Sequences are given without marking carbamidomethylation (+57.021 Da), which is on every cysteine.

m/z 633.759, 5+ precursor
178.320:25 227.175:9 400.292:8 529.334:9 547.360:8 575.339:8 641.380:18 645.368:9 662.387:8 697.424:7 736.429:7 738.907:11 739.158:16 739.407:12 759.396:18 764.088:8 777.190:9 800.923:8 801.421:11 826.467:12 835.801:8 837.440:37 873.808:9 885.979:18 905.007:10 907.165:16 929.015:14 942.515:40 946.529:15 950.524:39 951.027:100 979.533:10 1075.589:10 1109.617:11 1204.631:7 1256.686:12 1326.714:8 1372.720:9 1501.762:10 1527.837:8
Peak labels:
641.380  y12++
764.088  z21+++
873.808  z24+++
942.515  b17++
547.360  c5+
662.387  c6+
736.429  c13++
951.027  c17++
979.533  c18++
946.529  c26+++
739.407  y7-NH3+
Best candidate: VLAFVDTIKPEQIDGKEGIEIITRPGTPK
Assignment confidence: 0.90
Runners-up: none
Modified residues: none; Chemical formula: C143H238N36O44; Share of listed intensity explained: 38%; Backbone bonds with an ion: 7 of 28; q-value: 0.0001; Measured neutral mass: 3163.759 Da; Stretches of unproven order: V1-V5, T7-I8, K9-I13, D14-E17, I19-G26, T27-K29

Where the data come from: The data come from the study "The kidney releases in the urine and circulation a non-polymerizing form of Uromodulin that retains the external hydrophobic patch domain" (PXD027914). Experimental condition: organism: Homo sapiens; method: Orbitrap Fusion Lumos, trypsin digest, EThcD. The peptides come from proteins digested with trypsin. Fragmented using EThcD.